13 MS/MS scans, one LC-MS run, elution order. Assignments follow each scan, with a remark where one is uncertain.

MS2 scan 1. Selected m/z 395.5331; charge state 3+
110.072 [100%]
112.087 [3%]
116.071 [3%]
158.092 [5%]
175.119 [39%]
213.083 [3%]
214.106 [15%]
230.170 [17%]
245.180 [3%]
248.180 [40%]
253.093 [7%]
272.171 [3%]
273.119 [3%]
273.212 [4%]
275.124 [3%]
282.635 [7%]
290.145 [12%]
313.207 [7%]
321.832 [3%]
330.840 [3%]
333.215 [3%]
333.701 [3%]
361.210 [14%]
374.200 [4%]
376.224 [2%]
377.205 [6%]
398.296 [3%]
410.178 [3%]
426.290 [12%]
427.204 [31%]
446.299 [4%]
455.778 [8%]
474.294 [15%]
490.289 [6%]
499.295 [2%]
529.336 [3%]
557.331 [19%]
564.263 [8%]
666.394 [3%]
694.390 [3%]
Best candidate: (+229.16)-MLM(+15.99)HHDR (prob. 75%); else (+229.16)-M(+15.99)LMHHDR (prob. 20%)
The peaks do not settle the modification site.
Annotation for the leading candidate: 110.072 = imm H; 112.087 = imm R-NH3; 158.092 = y(1)-NH3; 175.119 = y(1); 214.106 = y(3) 2+; 230.170 = cleaved tag; 253.093 = int. HD; 273.119 = y(2)-NH3; 275.124 = int. HH; 282.635 = y(4) 2+; 290.145 = y(2); 333.215 = a(1); 361.210 = b(1); 374.200 = parent-CH4SO 3+; 410.178 = y(3)-NH3; 427.204 = y(3); 446.299 = a(2); 474.294 = b(2); 557.331 = b(3)-CH4SO; 564.263 = y(4); 694.390 = b(4)-CH4SO

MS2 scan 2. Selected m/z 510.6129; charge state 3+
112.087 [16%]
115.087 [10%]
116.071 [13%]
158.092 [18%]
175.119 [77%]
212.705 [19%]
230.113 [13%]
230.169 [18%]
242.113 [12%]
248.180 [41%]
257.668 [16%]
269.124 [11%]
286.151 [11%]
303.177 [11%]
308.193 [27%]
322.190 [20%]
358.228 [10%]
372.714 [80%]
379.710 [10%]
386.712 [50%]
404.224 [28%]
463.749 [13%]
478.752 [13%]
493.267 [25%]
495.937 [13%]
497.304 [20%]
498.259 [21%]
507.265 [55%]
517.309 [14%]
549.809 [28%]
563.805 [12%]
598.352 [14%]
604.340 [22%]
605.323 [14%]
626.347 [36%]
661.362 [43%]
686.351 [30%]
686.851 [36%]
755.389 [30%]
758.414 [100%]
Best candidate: (+229.16)-QREEPGSITQR (prob. 99%)
Annotation: 112.087 = imm R-NH3; 158.092 = y(1)-NH3; 175.119 = y(1); 230.113 = int. TQ; 230.169 = cleaved tag; 242.113 = int. PGS; 257.668 = b(2) 2+; 286.151 = y(2)-NH3; 303.177 = y(2); 322.190 = b(3) 2+; 358.228 = b(1); 379.710 = y(7) 2+; 386.712 = b(4) 2+; 404.224 = y(3); 463.749 = b(6) 2+; 497.304 = b(2)-NH3; 498.259 = b(7)-H2O 2+; 507.265 = b(7) 2+; 517.309 = y(4); 563.805 = b(8) 2+; 604.340 = y(5); 605.323 = b(9)-H2O 2+; 626.347 = b(3)-NH3; 661.362 = y(6); 755.389 = b(4)-NH3; 758.414 = y(7)

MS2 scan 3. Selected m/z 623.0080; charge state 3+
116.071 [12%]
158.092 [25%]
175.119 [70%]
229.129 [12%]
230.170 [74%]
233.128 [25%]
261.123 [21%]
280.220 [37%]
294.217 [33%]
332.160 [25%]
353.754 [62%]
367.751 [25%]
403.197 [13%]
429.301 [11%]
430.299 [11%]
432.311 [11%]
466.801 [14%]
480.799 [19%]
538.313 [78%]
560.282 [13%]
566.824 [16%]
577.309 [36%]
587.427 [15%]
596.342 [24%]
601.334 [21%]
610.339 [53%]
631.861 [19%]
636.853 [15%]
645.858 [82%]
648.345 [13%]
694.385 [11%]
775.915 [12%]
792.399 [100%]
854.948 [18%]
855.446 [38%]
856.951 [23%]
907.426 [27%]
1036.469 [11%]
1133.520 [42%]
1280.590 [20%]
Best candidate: (+229.16)-K(+229.16)FPEDGSAPYAAR (prob. 99%)
Annotation: 158.092 = y(1)-NH3; 175.119 = y(1); 229.129 = y(2)-NH3; 230.170 = cleaved tag; 233.128 = int. PY-CO; 261.123 = int. PY; 294.217 = b(1) 2+; 332.160 = int. APY; 367.751 = b(2) 2+; 403.197 = int. APYA; 480.799 = b(4) 2+; 538.313 = b(5) 2+; 560.282 = y(5)-NH3; 566.824 = b(6) 2+; 577.309 = y(5); 587.427 = b(1); 601.334 = b(7)-H2O 2+; 610.339 = b(7) 2+; 636.853 = b(8)-H2O 2+; 645.858 = b(8) 2+; 648.345 = y(6); 694.385 = b(9) 2+; 775.915 = b(10) 2+; 792.399 = y(8); 907.426 = y(9); 1036.469 = y(10); 1133.520 = y(11); 1280.590 = y(12)

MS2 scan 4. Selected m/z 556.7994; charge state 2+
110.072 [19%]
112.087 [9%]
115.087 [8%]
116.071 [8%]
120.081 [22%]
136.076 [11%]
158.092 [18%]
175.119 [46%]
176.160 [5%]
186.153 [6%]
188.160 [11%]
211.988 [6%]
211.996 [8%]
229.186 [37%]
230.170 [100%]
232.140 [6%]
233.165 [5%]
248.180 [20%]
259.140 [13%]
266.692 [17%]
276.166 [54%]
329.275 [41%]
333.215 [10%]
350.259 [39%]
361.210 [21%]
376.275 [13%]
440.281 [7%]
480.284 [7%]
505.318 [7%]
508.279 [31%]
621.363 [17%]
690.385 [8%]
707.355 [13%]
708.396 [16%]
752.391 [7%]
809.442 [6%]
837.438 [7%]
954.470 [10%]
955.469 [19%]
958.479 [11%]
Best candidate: (+229.16)-MFISETR (prob. 99%)
Annotation: 112.087 = imm R-NH3; 120.081 = imm F; 158.092 = y(1)-NH3; 175.119 = y(1); 230.170 = cleaved tag; 259.140 = y(2)-NH3; 276.166 = y(2); 333.215 = a(1); 361.210 = b(1); 480.284 = a(2); 508.279 = b(2); 621.363 = b(3); 690.385 = b(4)-H2O; 708.396 = b(4); 752.391 = y(6); 809.442 = a(5); 837.438 = b(5)

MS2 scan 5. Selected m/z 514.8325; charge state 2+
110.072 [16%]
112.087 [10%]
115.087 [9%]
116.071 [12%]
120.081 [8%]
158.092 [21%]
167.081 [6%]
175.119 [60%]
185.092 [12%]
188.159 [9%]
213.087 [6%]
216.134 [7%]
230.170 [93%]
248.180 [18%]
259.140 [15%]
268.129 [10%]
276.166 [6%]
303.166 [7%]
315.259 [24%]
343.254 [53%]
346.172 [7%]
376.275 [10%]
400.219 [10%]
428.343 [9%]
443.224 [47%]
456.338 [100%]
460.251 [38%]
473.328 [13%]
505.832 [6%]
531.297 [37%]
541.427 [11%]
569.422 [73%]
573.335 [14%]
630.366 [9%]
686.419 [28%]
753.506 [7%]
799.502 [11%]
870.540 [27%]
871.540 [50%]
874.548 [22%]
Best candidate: (+229.16)-LLIPSTR (prob. 99%)
Annotation: 112.087 = imm R-NH3; 158.092 = y(1)-NH3; 167.081 = int. PS-H2O; 175.119 = y(1); 185.092 = int. PS; 230.170 = cleaved tag; 259.140 = y(2)-NH3; 276.166 = y(2); 315.259 = a(1); 343.254 = b(1); 346.172 = y(3)-NH3; 428.343 = a(2); 443.224 = y(4)-NH3; 456.338 = b(2); 460.251 = y(4); 505.832 = parent-H2O 2+; 541.427 = a(3); 569.422 = b(3); 573.335 = y(5); 686.419 = y(6); 753.506 = b(5)

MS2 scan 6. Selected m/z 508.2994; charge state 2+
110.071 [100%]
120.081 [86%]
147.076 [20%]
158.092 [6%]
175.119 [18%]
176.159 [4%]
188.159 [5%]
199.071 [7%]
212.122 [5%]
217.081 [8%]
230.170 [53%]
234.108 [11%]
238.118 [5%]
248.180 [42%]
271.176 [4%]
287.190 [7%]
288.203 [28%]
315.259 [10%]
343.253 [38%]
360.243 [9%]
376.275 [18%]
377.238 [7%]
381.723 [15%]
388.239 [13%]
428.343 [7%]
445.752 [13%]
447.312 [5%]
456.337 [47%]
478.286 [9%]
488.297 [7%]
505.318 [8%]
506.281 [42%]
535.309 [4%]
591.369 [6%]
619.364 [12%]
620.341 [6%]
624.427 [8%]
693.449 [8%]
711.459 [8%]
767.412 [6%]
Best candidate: (+229.16)-LIPASASQ (prob. 99%)
Annotation: 147.076 = y(1); 217.081 = y(2)-NH3; 230.170 = cleaved tag; 234.108 = y(2); 315.259 = a(1); 343.253 = b(1); 428.343 = a(2); 456.337 = b(2); 624.427 = b(4); 693.449 = b(5)-H2O; 711.459 = b(5)

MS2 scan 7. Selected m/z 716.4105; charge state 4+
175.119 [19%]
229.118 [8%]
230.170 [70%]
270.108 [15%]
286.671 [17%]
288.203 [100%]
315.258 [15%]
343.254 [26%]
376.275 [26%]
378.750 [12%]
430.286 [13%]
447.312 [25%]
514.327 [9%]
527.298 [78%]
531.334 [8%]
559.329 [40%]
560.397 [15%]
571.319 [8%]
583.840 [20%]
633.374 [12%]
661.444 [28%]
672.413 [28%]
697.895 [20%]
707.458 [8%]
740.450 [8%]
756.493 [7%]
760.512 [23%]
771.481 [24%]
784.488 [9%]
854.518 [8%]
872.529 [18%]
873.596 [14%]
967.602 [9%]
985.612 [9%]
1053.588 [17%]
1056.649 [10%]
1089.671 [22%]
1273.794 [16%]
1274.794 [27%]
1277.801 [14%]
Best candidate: (+229.16)-ARDIVPGDIVEVAVGDK(+229.16)VPADIR (prob. 55%); else (+229.16)-ARDIVPGDIVEVAVGDK(+229.16)VPADLR (prob. 35%)
The sequence fits with Ile and with Leu.
Annotation for the leading candidate: 175.119 = y(1); 230.170 = cleaved tag; 270.108 = int. PGD; 286.671 = b(3) 2+; 288.203 = y(2); 514.327 = y(7) 2+; 527.298 = b(8) 2+; 571.319 = y(5); 583.840 = b(9) 2+; 633.374 = b(10) 2+; 697.895 = b(11) 2+; 756.493 = a(5); 784.488 = b(5); 1053.588 = b(8)
Apparently also in the isolation window: (+229.16)-LSEIVTLAK(+229.16) [z=2] - 376.275 = y(1); 430.286 = b(2); 447.312 = y(2); 559.329 = b(3); 560.397 = y(3); 661.444 = y(4); 672.413 = b(4); 760.512 = y(5); 771.481 = b(5); 872.529 = b(6); 873.596 = y(6); 985.612 = b(7); 1056.649 = b(8); 1089.671 = y(8)

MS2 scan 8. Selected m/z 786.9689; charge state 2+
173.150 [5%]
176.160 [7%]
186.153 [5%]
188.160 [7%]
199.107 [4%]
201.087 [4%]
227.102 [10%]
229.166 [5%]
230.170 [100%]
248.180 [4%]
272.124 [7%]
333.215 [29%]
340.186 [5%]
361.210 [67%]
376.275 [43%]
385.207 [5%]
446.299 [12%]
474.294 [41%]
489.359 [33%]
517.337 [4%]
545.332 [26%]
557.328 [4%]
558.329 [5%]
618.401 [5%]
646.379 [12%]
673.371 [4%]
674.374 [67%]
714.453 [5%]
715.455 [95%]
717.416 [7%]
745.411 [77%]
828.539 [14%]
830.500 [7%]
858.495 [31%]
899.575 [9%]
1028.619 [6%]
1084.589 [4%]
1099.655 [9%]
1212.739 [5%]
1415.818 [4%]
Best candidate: (+229.16)-MIAEALPELK(+229.16) (prob. 99%)
Annotation: 199.107 = int. PE-CO; 201.087 = int. AE; 227.102 = int. PE; 230.170 = cleaved tag; 272.124 = int. AEA; 333.215 = a(1); 340.186 = int. LPE; 361.210 = b(1); 376.275 = y(1); 385.207 = int. IAEA; 446.299 = a(2); 474.294 = b(2); 489.359 = y(2); 517.337 = a(3); 545.332 = b(3); 618.401 = y(3); 646.379 = a(4); 674.374 = b(4); 715.455 = y(4); 717.416 = a(5); 745.411 = b(5); 828.539 = y(5); 830.500 = a(6); 858.495 = b(6); 899.575 = y(6); 1028.619 = y(7); 1084.589 = b(8); 1099.655 = y(8); 1212.739 = y(9)

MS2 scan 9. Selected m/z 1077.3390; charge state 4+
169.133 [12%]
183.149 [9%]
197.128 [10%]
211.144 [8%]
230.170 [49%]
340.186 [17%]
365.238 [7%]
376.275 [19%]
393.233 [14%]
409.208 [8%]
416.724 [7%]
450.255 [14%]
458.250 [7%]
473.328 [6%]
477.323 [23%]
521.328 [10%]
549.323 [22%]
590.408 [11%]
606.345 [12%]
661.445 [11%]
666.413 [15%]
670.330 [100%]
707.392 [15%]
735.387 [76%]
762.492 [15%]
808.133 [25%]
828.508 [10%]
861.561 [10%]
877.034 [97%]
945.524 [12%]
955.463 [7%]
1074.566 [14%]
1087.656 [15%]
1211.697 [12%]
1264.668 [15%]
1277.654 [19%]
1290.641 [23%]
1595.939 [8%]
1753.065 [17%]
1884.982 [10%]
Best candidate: (+229.16)-YGVGEPLESEPVLAVDPFGRPDPPK(+229.16)NPEVTAITK(+229.16) (prob. 99%)
Annotation: 169.133 = int. PV-CO; 183.149 = int. PL-CO; 197.128 = int. PV; 211.144 = int. PL; 230.170 = cleaved tag; 340.186 = int. EPL; 365.238 = a(1); 376.275 = y(1); 393.233 = b(1); 450.255 = b(2); 458.250 = int. PFGR; 477.323 = y(2); 521.328 = a(3); 549.323 = b(3); 590.408 = y(3); 606.345 = b(4); 661.445 = y(4); 666.413 = int. PPK(+229.16)N; 670.330 = int. PFGRPD; 707.392 = a(5); 735.387 = b(5); 762.492 = y(5); 808.133 = y(18) 3+; 828.508 = y(11) 2+; 861.561 = y(6); 877.034 = y(12) 2+; 945.524 = b(7); 1074.566 = b(8); 1087.656 = y(8); 1211.697 = y(18) 2+; 1277.654 = b(22) 2+; 1290.641 = b(10); 1753.065 = y(12); 1884.982 = b(16)

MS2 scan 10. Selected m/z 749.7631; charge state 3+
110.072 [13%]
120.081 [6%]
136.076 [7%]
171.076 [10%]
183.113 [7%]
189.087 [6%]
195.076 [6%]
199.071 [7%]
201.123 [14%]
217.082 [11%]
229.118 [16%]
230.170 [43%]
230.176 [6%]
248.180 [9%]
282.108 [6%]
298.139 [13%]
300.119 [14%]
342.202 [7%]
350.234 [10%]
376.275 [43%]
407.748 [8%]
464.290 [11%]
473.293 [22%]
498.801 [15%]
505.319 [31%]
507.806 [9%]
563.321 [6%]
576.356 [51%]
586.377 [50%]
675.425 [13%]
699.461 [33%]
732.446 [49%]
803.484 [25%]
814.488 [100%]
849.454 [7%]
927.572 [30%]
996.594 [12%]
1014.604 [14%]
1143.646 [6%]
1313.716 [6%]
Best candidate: (+229.16)-GSVLLDLSETSLAGVAEK(+229.16) (prob. 99%)
Annotation: 171.076 = int. TS-H2O; 183.113 = int. LS-H2O; 189.087 = int. TS; 199.071 = int. SE-H2O; 201.123 = int. LS; 217.082 = int. SE; 229.118 = int. LD; 230.170 = cleaved tag; 342.202 = int. LLD; 376.275 = y(1); 473.293 = b(3); 505.319 = y(2); 576.356 = y(3); 586.377 = b(4); 675.425 = y(4); 699.461 = b(5); 732.446 = y(5); 803.484 = y(6); 814.488 = b(6); 927.572 = b(7); 996.594 = b(8)-H2O; 1014.604 = b(8); 1143.646 = b(9); 1313.716 = b(11)-H2O

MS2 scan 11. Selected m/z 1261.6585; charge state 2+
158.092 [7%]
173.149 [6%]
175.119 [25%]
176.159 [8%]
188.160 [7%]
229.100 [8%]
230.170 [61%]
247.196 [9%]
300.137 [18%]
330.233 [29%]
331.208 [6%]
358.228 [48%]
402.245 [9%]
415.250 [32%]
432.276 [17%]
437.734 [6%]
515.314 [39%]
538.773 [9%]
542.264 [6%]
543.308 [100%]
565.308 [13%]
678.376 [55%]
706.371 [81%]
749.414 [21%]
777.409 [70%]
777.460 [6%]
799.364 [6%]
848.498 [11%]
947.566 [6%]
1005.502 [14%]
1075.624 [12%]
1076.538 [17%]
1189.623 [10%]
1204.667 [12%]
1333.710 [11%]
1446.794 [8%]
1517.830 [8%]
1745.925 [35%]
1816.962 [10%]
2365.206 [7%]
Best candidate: (+229.16)-QGQYAPMAIEEQVAVIYAGVR (prob. 99%)
Annotation: 158.092 = y(1)-NH3; 175.119 = y(1); 229.100 = int. PM; 230.170 = cleaved tag; 300.137 = int. APM; 330.233 = a(1); 331.208 = y(3); 358.228 = b(1); 402.245 = y(4); 415.250 = b(2); 515.314 = a(3); 542.264 = int. PMAIE; 543.308 = b(3); 565.308 = y(5); 678.376 = a(4); 706.371 = b(4); 749.414 = a(5); 777.409 = b(5); 777.460 = y(7); 848.498 = y(8); 947.566 = y(9); 1005.502 = b(7); 1075.624 = y(10); 1076.538 = b(8); 1189.623 = b(9); 1204.667 = y(11); 1333.710 = y(12); 1446.794 = y(13); 1517.830 = y(14); 1745.925 = y(16); 1816.962 = y(17)

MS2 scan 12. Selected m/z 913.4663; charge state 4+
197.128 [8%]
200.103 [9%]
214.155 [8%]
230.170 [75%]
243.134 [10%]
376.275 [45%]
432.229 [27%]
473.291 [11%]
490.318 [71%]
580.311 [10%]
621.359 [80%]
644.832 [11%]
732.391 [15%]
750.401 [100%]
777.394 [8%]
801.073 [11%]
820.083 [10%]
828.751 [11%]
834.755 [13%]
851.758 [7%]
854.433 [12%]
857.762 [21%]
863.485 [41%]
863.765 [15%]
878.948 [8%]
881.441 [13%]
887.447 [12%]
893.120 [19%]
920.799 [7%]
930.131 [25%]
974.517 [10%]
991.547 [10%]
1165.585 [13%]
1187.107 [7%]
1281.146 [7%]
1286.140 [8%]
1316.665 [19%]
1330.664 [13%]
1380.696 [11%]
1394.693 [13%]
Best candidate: (+229.16)-SDLSRELEEISERLEEAGGATSAQIEMNK(+229.16) (prob. 99%)
Annotation: 200.103 = int. AQ; 230.170 = cleaved tag; 243.134 = int. EL; 376.275 = y(1); 432.229 = b(2); 473.291 = y(2)-NH3; 490.318 = y(2); 580.311 = b(8) 2+; 621.359 = y(3); 644.832 = b(9) 2+; 732.391 = y(4)-H2O; 750.401 = y(4); 777.394 = b(19) 3+; 801.073 = b(20) 3+; 834.755 = b(21) 3+; 863.485 = y(5); 863.765 = b(22) 3+; 878.948 = b(13)-NH3 2+; 930.131 = b(24) 3+; 974.517 = y(6)-NH3; 991.547 = y(6); 1165.585 = b(19) 2+; 1286.140 = b(22)-H2O 2+; 1330.664 = b(23) 2+; 1394.693 = b(24) 2+

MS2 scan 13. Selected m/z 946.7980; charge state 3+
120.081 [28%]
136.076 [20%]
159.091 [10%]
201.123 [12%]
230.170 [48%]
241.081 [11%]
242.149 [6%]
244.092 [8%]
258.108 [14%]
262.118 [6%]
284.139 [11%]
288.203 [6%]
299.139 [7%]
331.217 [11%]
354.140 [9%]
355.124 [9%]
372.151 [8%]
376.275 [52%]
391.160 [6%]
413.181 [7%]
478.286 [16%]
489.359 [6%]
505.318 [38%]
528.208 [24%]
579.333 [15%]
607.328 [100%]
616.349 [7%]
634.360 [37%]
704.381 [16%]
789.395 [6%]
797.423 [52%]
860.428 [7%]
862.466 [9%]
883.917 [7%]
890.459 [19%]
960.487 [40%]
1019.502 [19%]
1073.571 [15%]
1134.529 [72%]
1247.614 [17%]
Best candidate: (+229.16)-GGNTTEAMEDFTGGVTEFFEIK(+229.16) (prob. 60%)
Annotation: 120.081 = imm F; 230.170 = cleaved tag; 376.275 = y(1); 489.359 = y(2); 789.395 = b(6); 860.428 = b(7)

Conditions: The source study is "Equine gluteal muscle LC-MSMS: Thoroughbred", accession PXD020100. Sample species: Equus caballus. Sample details: strain: Thoroughbred; material: gluteus medius muscle; mixed groups: 5 RER-susceptible and 5 control horses in one TMT11 multiplex. The proteins were cleaved with trypsin. MS/MS acquired on Q Exactive HF.